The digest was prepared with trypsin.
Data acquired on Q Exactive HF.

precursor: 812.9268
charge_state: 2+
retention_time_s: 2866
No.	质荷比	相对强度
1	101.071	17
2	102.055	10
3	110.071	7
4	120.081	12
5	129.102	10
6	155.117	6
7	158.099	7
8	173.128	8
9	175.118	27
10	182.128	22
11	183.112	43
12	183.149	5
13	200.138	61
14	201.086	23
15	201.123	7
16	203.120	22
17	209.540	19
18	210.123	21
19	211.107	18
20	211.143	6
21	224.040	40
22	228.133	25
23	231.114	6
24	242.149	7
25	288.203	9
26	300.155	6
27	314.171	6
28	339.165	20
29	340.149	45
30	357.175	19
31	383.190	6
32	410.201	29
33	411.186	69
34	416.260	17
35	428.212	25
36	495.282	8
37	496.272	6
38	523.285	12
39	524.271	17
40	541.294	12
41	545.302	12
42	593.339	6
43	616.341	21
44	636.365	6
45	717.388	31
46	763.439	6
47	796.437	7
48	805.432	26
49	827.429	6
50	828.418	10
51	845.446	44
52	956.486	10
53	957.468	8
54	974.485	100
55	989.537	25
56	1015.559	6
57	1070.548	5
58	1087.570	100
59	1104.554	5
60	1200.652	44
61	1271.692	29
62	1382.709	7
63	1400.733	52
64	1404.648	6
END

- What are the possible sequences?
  {"[-17.0265]-QIEALLEQTAEQLR": "99%"}

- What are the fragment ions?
  175.118: y1; 288.203: y2; 416.260: y3; 545.302: y4; 616.341: y5; 717.388: y6; 845.446: y7; 974.485: y8; 1087.570: y9; 1200.652: y10; 1271.692: y11; 1400.733: y12; 827.429: y7-H2O; 828.418: y7-NH3; 956.486: y8-H2O; 957.468: y8-NH3; 1070.548: y9-NH3; 201.086: EA internal; 242.149: QL internal; 314.171: IEA internal; 101.071: Imm-Q; 102.055: Imm-E

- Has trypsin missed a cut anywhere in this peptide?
  Count: 0.

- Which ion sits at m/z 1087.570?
  For m/z 1087.570, the assignment is y9: the last 9 residues (LEQTAEQLR), charge 1+.

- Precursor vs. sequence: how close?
  The calculated value is m/z 812.9307, and the resulting error is -4.8 ppm.